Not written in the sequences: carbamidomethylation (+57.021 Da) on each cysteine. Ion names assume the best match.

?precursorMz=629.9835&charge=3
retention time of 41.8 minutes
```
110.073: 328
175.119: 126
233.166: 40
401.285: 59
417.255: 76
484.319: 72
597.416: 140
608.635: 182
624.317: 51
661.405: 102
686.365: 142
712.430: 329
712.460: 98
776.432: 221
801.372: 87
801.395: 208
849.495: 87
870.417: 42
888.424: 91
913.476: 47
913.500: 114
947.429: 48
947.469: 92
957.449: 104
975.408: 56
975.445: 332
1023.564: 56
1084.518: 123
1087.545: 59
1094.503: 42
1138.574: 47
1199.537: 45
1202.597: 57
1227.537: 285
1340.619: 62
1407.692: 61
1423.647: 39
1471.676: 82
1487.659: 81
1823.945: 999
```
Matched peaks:
immonium H: 110.073
y1: 175.119
a2: 233.166
y3: 401.285
b3: 417.255
precursor-NH3+++: 624.317
y5: 661.405
b6: 686.365
y6-CH4SO: 712.430
y6: 776.432
b7: 801.395
y7-CH4SO: 849.495
b8-H2O: 870.417
b8: 888.424
y7: 913.500
b9-H2O: 957.449
b9: 975.445
y9-CH4SO: 1023.564
y9: 1087.545
b10-H2O: 1094.503
a11: 1199.537
y10: 1202.597
b11: 1227.537
b12: 1340.619
y13-CH4SO: 1407.692
y13: 1471.676
b13: 1487.659
Top candidate: FLRPGDDSSHDLM(ox)LLR (high)
Elemental formula: C81H130N24O26S
Error: -1.2 ppm
Share of listed intensity explained: 62%
Observed mass: 1886.929 Da
Residues whose order the peaks leave open: F1-R3, P4-D6

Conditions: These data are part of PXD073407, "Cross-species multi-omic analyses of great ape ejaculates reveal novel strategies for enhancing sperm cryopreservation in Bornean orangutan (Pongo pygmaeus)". The study covers Pan troglodytes and Pongo pygmaeus. The sample: material: seminal plasma. Digestion enzyme: trypsin. Spectra were acquired on Orbitrap Fusion.